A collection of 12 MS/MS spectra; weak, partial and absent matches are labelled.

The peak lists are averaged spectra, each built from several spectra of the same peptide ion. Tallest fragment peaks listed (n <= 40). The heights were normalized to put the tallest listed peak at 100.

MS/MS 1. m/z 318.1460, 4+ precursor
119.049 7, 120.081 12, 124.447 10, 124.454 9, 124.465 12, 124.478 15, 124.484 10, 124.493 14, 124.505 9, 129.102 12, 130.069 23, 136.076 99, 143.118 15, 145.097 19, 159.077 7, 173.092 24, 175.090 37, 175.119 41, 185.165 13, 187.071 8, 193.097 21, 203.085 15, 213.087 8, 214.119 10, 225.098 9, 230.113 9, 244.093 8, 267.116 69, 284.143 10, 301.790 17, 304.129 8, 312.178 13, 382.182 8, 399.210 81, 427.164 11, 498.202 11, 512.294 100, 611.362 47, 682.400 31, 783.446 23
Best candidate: DAGY(+79.97)TAVISHR (85%); DAGYT(+79.97)AVISHR (15%)
Positional isomers that this scan does not fully resolve.
Formula: C51H81N16O20P
Calculated monoisotopic mass: 1268.5551 Da
Bond coverage: 9 of 10
From protein: Enolase (eno, P0A6P9)
Species: Escherichia coli
Fragment assignments (best match):
175.12 y(1)
312.18 y(2)
399.21 y(3)
512.29 y(4)
611.36 y(5)
682.40 y(6)
783.45 y(7)
187.07 b(2)
244.09 b(3)
382.18 y(3)-NH3
159.08 a(2)
145.10 internal-TA-CO
173.09 internal-TA
225.10 internal-SH
136.08 imm Y

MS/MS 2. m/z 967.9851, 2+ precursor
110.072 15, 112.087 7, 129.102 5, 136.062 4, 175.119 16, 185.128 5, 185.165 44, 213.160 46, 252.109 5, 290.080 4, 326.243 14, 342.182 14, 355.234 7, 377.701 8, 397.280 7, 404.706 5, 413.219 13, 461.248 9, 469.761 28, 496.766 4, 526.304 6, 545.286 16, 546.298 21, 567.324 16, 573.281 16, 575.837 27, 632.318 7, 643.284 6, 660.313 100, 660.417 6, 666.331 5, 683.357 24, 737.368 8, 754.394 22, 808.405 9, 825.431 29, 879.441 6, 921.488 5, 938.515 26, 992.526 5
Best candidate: M(+15.99)KS(+79.97)GERVIIAAHGNSLR (98%)
Formula: C77H136N27O27PS
Calculated monoisotopic mass: 1933.9557 Da
Bond coverage: 8 of 16
From protein: 2,3-bisphosphoglycerate-dependent phosphoglycerate mutase (gpmA, P62707)
Species: Escherichia coli
Fragment assignments:
175.12 y(1)
546.30 y(5)
683.36 y(6)
754.39 y(7)
825.43 y(8)
413.22 y(8) 2+
938.52 y(9)
469.76 y(9) 2+
526.30 y(10) 2+
575.84 y(11) 2+
666.33 y(6)-NH3
737.37 y(7)-NH3
808.41 y(8)-NH3
404.71 y(8)-NH3 2+
921.49 y(9)-NH3
461.25 y(9)-NH3 2+
567.32 y(11)-NH3 2+
185.13 internal-IA
185.17 internal-VI-CO
213.16 internal-VI
326.24 internal-VII
397.28 internal-VIIA
110.07 imm H
112.09 imm R-NH3

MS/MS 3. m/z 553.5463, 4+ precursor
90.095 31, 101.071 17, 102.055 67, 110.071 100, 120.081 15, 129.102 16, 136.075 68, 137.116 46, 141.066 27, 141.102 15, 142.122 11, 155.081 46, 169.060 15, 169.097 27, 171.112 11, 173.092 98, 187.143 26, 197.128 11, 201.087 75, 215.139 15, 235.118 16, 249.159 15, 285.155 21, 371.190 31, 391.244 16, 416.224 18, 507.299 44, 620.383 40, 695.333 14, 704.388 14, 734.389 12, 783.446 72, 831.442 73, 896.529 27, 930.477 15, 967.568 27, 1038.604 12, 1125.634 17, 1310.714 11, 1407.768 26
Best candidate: AEANPALHPGQSAAIYLK(+8.01)GER(+10.01) (99%)
Formula: C84[13C]12H153N23[15N]6O30
Calculated monoisotopic mass: 2210.1563 Da
Bond coverage: 11 of 20
From protein: Phenylalanine--tRNA ligase beta subunit (pheT, P07395)
Species: Escherichia coli
Fragment assignments:
371.19 y(3)
507.30 y(4)
620.38 y(5)
783.45 y(6)
896.53 y(7)
967.57 y(8)
1038.60 y(9)
1125.63 y(10)
1310.71 y(12)
1407.77 y(13)
704.39 y(13) 2+
201.09 b(2)
173.09 a(2)
141.10 internal-PA-CO
155.08 internal-PG
169.10 internal-PA
235.12 internal-HP
101.07 imm Q
102.06 imm E
110.07 imm H
136.08 imm Y

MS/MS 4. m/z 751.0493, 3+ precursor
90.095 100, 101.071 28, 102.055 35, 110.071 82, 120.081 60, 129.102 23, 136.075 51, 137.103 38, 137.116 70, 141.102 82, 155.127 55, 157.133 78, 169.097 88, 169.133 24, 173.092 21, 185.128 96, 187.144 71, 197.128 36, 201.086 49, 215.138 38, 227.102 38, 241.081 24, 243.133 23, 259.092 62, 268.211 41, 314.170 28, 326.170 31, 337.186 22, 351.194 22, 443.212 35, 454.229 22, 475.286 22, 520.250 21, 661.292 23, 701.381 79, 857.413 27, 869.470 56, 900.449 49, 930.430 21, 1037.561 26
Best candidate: LAEEIIYGPEHVSTGASNDIK(+8.01) (90%)
Formula: C92[13C]6H155N23[15N]2O35
Calculated monoisotopic mass: 2250.1259 Da
Bond coverage: 6 of 20
From protein: ATP-dependent zinc metalloprotease FtsH (ftsH, P0AAI3)
Species: Escherichia coli
Fragment assignments:
155.13 y(1)
268.21 y(2)
900.45 y(9)
185.13 b(2)
314.17 b(3)
443.21 b(4)
137.12 y(1)-H2O
157.13 a(2)
102.06 imm E
110.07 imm H
136.08 imm Y

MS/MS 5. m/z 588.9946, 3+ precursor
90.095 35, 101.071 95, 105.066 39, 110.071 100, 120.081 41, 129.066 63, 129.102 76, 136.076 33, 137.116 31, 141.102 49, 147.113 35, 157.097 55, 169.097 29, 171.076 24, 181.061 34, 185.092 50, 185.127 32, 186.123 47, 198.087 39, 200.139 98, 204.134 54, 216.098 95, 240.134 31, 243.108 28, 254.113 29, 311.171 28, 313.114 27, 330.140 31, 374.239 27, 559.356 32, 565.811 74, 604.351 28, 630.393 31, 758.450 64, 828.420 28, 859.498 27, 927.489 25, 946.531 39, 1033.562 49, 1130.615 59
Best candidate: GASQNIIPSSTGAAK(+8.01)AVGK (90%)
Formula: C68[13C]6H129N21[15N]2O26
Calculated monoisotopic mass: 1763.9621 Da
Bond coverage: 5 of 18
From protein: Glyceraldehyde-3-phosphate dehydrogenase A (gapA, P0A9B2)
Species: Escherichia coli
Fragment assignments:
147.11 y(1)
204.13 y(2)
374.24 y(4)
129.07 b(2)
216.10 b(3)
129.10 y(1)-H2O
186.12 y(2)-H2O
198.09 b(3)-H2O
101.07 a(2)
330.14 internal-SQN

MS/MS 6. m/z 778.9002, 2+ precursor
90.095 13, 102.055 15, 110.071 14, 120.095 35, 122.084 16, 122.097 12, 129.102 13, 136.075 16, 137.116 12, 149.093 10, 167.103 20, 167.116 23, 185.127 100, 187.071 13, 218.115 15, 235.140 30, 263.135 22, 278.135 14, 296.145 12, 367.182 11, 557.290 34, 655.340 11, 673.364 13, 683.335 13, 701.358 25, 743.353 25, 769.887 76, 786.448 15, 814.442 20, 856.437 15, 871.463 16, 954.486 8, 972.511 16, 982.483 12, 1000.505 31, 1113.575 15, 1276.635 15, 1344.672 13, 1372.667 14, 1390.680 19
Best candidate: R(+10.01)NYGSLIGEATAER(+10.01) (99%)
Formula: C52[13C]12H105N13[15N]8O23
Calculated monoisotopic mass: 1555.7858 Da
Bond coverage: 8 of 13
From protein: Cell shape-determining protein MreB (mreB, P0A9X4)
Species: Escherichia coli
Fragment assignments:
185.13 y(1)
557.29 y(5)
743.35 y(7)
856.44 y(8)
1113.58 y(11)
1276.64 y(12)
1390.68 y(13)
701.36 b(6)
814.44 b(7)
871.46 b(8)
1000.51 b(9)
1372.67 b(13)
167.12 y(1)-H2O
673.36 a(6)
786.45 a(7)
972.51 a(9)
1344.67 a(13)
769.89 precursor-H2O 2+
187.07 internal-GE
102.06 imm E
136.08 imm Y

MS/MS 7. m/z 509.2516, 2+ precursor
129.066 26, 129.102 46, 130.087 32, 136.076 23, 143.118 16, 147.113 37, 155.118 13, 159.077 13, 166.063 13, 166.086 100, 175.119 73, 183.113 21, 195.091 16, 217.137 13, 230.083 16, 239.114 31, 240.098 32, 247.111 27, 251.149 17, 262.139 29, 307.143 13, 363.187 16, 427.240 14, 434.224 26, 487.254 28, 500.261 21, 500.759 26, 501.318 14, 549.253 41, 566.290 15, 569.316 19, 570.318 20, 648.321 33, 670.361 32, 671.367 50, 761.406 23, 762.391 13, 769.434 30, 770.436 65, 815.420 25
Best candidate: TGGGDEAALAR (90%)
Formula: C40H68N14O17
Calculated monoisotopic mass: 1016.4887 Da
Bond coverage: 3 of 10
From protein: Fumarate hydratase class I, aerobic (fumA, P0AC33)
Species: Escherichia coli
Fragment assignments:
175.12 y(1)
501.32 y(5)
159.08 b(2)
500.26 precursor-H2O 2+

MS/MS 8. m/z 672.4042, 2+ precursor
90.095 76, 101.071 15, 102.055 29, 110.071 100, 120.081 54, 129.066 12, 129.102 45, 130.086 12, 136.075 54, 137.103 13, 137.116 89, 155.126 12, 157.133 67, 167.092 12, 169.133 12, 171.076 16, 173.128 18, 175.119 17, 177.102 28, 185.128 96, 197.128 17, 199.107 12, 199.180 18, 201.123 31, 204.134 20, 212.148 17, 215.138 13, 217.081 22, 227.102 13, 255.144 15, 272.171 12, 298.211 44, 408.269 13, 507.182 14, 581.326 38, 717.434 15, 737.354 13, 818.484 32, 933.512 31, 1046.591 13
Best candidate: AILLDTK(+8.01)GPEIR(+10.01) (99%)
Formula: C47[13C]12H104N10[15N]6O18
Calculated monoisotopic mass: 1342.7939 Da
Bond coverage: 7 of 11
From protein: Pyruvate kinase I (pykF, P0AD61)
Species: Escherichia coli
Fragment assignments:
581.33 y(5)
717.43 y(6)
818.48 y(7)
933.51 y(8)
185.13 b(2)
298.21 b(3)
1046.59 b(10)
157.13 a(2)
102.06 imm E

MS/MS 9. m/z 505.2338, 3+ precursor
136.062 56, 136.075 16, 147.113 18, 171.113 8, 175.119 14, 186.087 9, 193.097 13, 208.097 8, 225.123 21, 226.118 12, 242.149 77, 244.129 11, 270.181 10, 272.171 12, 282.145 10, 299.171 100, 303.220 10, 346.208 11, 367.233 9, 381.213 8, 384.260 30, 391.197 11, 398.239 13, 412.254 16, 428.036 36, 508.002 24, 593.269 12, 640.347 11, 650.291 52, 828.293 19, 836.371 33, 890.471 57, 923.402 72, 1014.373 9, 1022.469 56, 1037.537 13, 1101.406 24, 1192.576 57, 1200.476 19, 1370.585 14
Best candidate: LQGIVS(+79.97)WGSGCAQK (99%)
Formula: C62H101N18O22PS
Calculated monoisotopic mass: 1512.6796 Da
Bond coverage: 8 of 13
Fragment assignments:
147.11 y(1)
346.21 y(3)
593.27 y(6)
650.29 y(7)
836.37 y(8)
242.15 b(2)
299.17 b(3)
412.25 b(4)
225.12 b(2)-NH3
282.15 b(3)-NH3
384.26 a(4)
270.18 internal-GIV
398.24 internal-QGIV

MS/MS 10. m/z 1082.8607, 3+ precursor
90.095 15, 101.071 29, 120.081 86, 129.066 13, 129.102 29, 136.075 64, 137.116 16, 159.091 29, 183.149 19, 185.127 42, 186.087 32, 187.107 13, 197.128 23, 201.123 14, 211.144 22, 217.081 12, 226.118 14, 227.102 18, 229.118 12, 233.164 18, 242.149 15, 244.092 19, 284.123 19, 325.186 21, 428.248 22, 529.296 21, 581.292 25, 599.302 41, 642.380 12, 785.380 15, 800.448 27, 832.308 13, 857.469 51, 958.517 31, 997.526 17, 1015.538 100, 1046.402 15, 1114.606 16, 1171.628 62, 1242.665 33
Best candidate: GPEIWEDT(+203.08)DGQVDVFIAGVGTGGTLTGVSR(+10.01) (90%)
Formula: C134[13C]6H218N32[15N]4O52
Calculated monoisotopic mass: 3245.5604 Da
Bond coverage: 12 of 29
From protein: Cysteine synthase A (cysK, P0ABK5)
Species: Escherichia coli
Fragment assignments:
185.13 y(1)
428.25 y(4)
529.30 y(5)
642.38 y(6)
800.45 y(8)
857.47 y(9)
958.52 y(10)
1015.54 y(11)
1114.61 y(12)
1171.63 y(13)
1242.67 y(14)
284.12 b(3)
997.53 y(11)-H2O
129.07 internal-AG
186.09 internal-GQ
187.11 internal-VS
227.10 internal-PE
242.15 internal-IAG
101.07 imm Q
120.08 imm F
159.09 imm W

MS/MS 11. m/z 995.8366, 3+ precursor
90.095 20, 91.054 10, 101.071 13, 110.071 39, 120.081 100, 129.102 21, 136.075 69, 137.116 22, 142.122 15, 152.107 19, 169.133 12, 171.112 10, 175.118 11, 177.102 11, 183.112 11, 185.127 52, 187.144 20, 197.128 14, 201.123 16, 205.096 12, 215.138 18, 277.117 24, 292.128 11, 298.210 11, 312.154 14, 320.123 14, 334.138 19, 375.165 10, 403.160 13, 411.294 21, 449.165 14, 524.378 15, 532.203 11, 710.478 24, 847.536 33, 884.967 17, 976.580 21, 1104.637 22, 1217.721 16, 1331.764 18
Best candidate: LTN(+0.98)GF(+0.98)EVTSYIGGEGHNLQEHSVILIR (55%); anything else (45%)
Fragment assignments:
175.12 y(1)
215.14 b(2)
197.13 b(2)-H2O
312.15 b(3)-H2O
187.14 a(2)
101.07 imm Q
110.07 imm H
120.08 imm F
136.08 imm Y

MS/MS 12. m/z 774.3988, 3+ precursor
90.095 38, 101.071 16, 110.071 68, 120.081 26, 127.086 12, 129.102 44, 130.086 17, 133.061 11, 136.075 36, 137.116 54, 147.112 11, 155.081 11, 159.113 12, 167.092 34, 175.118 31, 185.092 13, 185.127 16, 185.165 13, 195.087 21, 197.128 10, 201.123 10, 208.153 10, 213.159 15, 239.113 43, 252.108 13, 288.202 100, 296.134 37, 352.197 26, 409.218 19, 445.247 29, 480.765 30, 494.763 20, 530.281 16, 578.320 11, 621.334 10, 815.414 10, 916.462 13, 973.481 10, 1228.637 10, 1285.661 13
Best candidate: THLVS(+114.04)PAMAAAAAVTGHFADIR (90%)
Formula: C101H161N31O30S
Calculated monoisotopic mass: 2320.1746 Da
Bond coverage: 8 of 21
From protein: 3-isopropylmalate dehydratase large subunit (leuC, P0A6A6)
Species: Escherichia coli
Fragment assignments:
175.12 y(1)
288.20 y(2)
621.33 y(5)
815.41 y(7)
916.46 y(8)
1228.64 y(12)
239.11 b(2)
352.20 b(3)
296.13 internal-TGH
110.07 imm H
120.08 imm F

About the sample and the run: Derived from Escherichia coli. Which fragmentation method? HCD.